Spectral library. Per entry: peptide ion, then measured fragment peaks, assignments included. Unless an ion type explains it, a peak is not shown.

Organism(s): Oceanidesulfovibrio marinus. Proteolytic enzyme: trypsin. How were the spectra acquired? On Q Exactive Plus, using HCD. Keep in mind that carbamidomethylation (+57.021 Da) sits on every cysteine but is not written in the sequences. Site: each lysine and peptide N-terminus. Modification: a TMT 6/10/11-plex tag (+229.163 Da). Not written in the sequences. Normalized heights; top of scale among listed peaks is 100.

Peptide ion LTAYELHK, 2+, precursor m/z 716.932
(1090.606, 15) "y7"; (1057.585, 6) "b7"; (989.553, 6) "y6"; (920.530, 12) "b6"; (918.527, 6) "y5"; (807.443, 16) "b5"; (755.460, 6) "y4"; (707.926, 14) "precursor-H2O²⁺";
(678.397, 8) "b4"; (626.419, 12) "y3"; (515.339, 11) "b3"; (513.334, 19) "y2"; (444.301, 10) "b2"; (376.275, 100) "y1"; (343.254, 25) "b1"; (315.259, 11) "a1";
(230.170, 89) "whole tag"; (136.076, 19) "immonium Y"; (110.071, 9) "immonium H"
P(correct): 99%

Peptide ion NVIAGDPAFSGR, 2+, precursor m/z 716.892
(1089.565, 2) "y11"; (990.497, 6) "y10"; (967.545, 3) "b8"; (877.415, 6) "y9"; (806.380, 3) "y8"; (799.451, 48) "b6"; (782.423, 2) "b6-NH3"; (708.375, 3) "precursor-NH3²⁺";
(684.428, 3) "b5"; (634.330, 100) "y6"; (627.402, 6) "b4"; (617.305, 3) "y6-NH3"; (556.365, 13) "b3"; (443.281, 20) "b2"; (415.286, 9) "a2"; (344.212, 18) "b1";
(319.172, 2) "y3"; (316.217, 2) "a1"; (302.145, 2) "y3-NH3"; (232.140, 5) "y2"; (230.170, 41) "whole tag"; (175.119, 16) "y1"; (158.092, 3) "y1-NH3"; (120.081, 10) "immonium F";
(112.087, 2) "immonium R-NH3"
P(correct): 99%

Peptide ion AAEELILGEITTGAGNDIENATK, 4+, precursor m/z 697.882
(1190.619, 4) "y9"; (1155.647, 9) "b9"; (969.584, 9) "b7"; (856.497, 32) "b6"; (791.445, 18) "y5"; (774.422, 5) "y5-NH3"; (743.414, 34) "b5"; (662.403, 21) "y4";
(630.324, 6) "b4"; (548.359, 15) "y3"; (477.322, 37) "y2"; (376.275, 100) "y1"; (230.170, 29) "whole tag"; (102.055, 10) "immonium E"
P(correct): 99%

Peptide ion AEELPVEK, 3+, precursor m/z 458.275
(701.439, 23) "y4"; (672.377, 70) "b4"; (654.366, 2) "b4-H2O"; (644.382, 13) "a4"; (604.387, 34) "y3"; (559.292, 100) "b3"; (531.297, 16) "a3"; (505.318, 95) "y2";
(487.308, 12) "y2-H2O"; (430.249, 18) "b2"; (402.255, 3) "a2"; (376.275, 55) "y1"; (351.223, 32) "y4²⁺"; (342.217, 3) "y4-H2O²⁺"; (326.171, 4) "PVE internal"; (301.207, 5) "b1";
(273.212, 3) "a1"; (244.157, 7) "y2-H2O²⁺"; (230.170, 38) "whole tag"; (197.129, 18) "PV internal"; (169.134, 47) "PV-CO internal"; (102.055, 7) "immonium E"
P(correct): 99%

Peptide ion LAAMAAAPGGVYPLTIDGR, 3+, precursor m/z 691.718
(1244.662, 39) "y12"; (1147.607, 22) "y11"; (934.497, 45) "y8"; (829.481, 88) "b7"; (771.435, 100) "y7"; (758.443, 81) "b6"; (687.406, 73) "b5"; (674.379, 11) "y6";
(622.835, 15) "y12²⁺"; (616.369, 46) "b4"; (561.298, 13) "y5"; (485.327, 23) "b3"; (474.234, 18) "PGGVY internal"; (467.752, 7) "y8²⁺"; (414.294, 9) "b2"; (386.221, 10) "y7²⁺";
(347.167, 7) "y3"; (343.253, 13) "b1"; (311.171, 48) "AAAP internal"; (232.140, 61) "y2"; (230.170, 38) "whole tag"; (212.103, 55) "PGG internal"; (175.119, 17) "y1"; (136.076, 47) "immonium Y";
(104.053, 25) "immonium M"
P(correct): 99%